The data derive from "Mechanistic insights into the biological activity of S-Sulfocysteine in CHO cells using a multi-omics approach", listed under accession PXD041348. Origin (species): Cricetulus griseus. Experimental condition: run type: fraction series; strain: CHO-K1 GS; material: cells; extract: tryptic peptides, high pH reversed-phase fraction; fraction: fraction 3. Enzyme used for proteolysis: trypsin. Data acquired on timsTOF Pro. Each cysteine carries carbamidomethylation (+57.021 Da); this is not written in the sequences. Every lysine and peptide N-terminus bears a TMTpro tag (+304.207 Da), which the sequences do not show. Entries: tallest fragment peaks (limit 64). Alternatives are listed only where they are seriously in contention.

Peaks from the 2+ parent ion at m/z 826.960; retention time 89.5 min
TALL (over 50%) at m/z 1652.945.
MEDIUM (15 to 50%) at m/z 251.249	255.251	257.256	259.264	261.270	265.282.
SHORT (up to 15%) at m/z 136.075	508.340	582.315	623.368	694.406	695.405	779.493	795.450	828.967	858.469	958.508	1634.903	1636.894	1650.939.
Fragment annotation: {"y(2)": 508.340, "y(3)": 623.368, "y(4)": 694.406, "y(5)": 795.450, "y(6)": 958.508, "b(2)": 582.315, "b(3)": 695.405, "b(4)": 858.469, "immonium Y": 136.075}
Top candidate: YNLYTADGK (good, 90%)
Modified residues: only the fixed ones
Matched intensity: 5%
Bonds covered: 6 of 8
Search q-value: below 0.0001
Measured neutral mass: 1651.905 Da
Stretches of unproven order: Y1-N2, G8-K9